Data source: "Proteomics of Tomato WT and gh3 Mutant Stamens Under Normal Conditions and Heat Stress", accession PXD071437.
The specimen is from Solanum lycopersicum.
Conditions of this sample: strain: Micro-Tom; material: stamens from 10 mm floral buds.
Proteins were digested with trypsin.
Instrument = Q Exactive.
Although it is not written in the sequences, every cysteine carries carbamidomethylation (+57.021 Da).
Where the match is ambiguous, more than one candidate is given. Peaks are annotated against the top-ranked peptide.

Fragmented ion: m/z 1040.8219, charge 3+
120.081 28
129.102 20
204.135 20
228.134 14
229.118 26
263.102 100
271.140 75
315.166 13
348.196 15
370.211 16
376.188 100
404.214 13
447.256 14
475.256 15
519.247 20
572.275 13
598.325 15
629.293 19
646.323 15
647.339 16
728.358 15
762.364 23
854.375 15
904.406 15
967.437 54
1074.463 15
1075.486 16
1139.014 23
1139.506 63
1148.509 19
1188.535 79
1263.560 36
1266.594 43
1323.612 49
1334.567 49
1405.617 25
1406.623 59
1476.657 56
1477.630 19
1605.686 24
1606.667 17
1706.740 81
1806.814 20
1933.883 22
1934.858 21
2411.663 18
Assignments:
120.081	F immonium
129.102	y(1)-18
204.135	y(2)
228.134	internal GAV
229.118	internal DI
263.102	b(2)
271.140	internal VNG
315.166	y(3)-18
348.196	a(3)
370.211	internal VNGV
376.188	b(3)
404.214	y(4)
475.256	b(4)
519.247	y(5)
572.275	b(5)-17
629.293	b(6)-17
646.323	b(6)
647.339	y(6)
728.358	b(7)-17
762.364	y(7)
967.437	y(19)^2
1074.463	y(21)^2
1139.014	y(22)^2
1148.509	y(10)
1188.535	y(23)^2
1266.594	y(25)^2
1323.612	y(26)^2
1334.567	y(12)
1405.617	y(13)
1476.657	y(14)
1605.686	y(15)
1706.740	y(16)
1933.883	y(19)
Peptide: FDIVNGVVEVDGAVTEAAADQEEDKDAEGK [firm, 99%]
Mods: none; Formula: C131H206N34O54; Theoretical neutral mass: 3119.4419 Da; Precursor mass error: +0.6 ppm; Matched intensity: 77%; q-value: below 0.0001; Protein: Uncharacterized protein (LOC101245031, A0A3Q7J2T2); Species: Solanum lycopersicum; Precursor neutral mass: 3119.444 Da